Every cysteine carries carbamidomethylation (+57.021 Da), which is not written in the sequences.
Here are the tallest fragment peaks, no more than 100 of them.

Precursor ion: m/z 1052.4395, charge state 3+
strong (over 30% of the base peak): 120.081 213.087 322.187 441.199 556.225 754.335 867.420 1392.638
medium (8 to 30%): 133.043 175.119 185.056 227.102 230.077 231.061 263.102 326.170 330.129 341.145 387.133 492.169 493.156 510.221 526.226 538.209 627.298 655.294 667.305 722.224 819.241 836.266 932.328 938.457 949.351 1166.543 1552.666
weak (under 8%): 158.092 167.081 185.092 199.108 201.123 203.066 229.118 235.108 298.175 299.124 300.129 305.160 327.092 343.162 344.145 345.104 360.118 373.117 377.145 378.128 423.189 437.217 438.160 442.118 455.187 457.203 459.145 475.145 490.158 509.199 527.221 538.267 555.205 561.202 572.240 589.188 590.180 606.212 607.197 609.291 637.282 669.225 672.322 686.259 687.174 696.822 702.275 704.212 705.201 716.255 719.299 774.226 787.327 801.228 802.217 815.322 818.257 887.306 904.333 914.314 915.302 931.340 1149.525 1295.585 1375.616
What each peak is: y1 (175.119), y2 (322.187), y3 (437.217), y4 (538.267), y5 (667.305), y6 (754.335), y7 (867.420), y8 (938.457), y10 (1166.543), y11 (1295.585), y12 (1392.638), y12²⁺ (696.822), y13 (1552.666), b2 (231.061), b3 (378.128), b4 (493.156), b5 (607.197), b6 (722.224), b7 (836.266), b8 (949.351), y1-NH3 (158.092), y2-NH3 (305.160), y10-NH3 (1149.525), y12-NH3 (1375.616), b3-H2O (360.118), b4-H2O (475.145), b5-H2O (589.188), b6-H2O (704.212), b6-NH3 (705.201), b7-H2O (818.257), b7-NH3 (819.241), b8-H2O (931.340), b8-NH3 (932.328), a2 (203.066), PD-CO internal (185.092), PE-CO internal (199.108), IS internal (201.123), PD internal (213.087), PE internal (227.102), DI internal (229.118), DN internal (230.077), DF-CO internal (235.108), DF internal (263.102), NNA internal (300.129), IPD internal (326.170), DDV internal (330.129), PEN internal (341.145), DNI internal (343.162), DID internal (344.145), DND internal (345.104), FDN internal (377.145), CPE internal (387.133), PDID internal (441.199), PENN internal (455.187), NDNI internal (457.203), DNDN internal (459.145), DDVC internal (490.158), DFDN internal (492.169), PENNA internal (526.226), PDIDD internal (556.225), PDIDDV internal (655.294), F immonium (120.081), C(cam) immonium (133.043)
Proposed sequence: DDFDNDNIPDIDDVCPENNAISETDFR, probability 99%
Modifications: only the fixed ones | Elemental formula: C130H191N35O55S | Monoisotopic mass: 3154.2945 Da | Error: +0.7 ppm | Matched intensity: 82% | Bonds covered: 19 of 26 | From protein: Thrombospondin-2 (THBS2, P35442) | Protein positions: 934-960 | Organism: Homo sapiens | Stretches of unproven order: P9-V14

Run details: Species of origin: Homo sapiens. Conditions of this sample: material: cell culture supernatant; extract: secreted protein fraction; treatment: interleukin 1-beta; method: data-dependent LC-MS/MS, Q Exactive, label-free. Digestion: trypsin. Spectra were acquired by HCD fragmentation.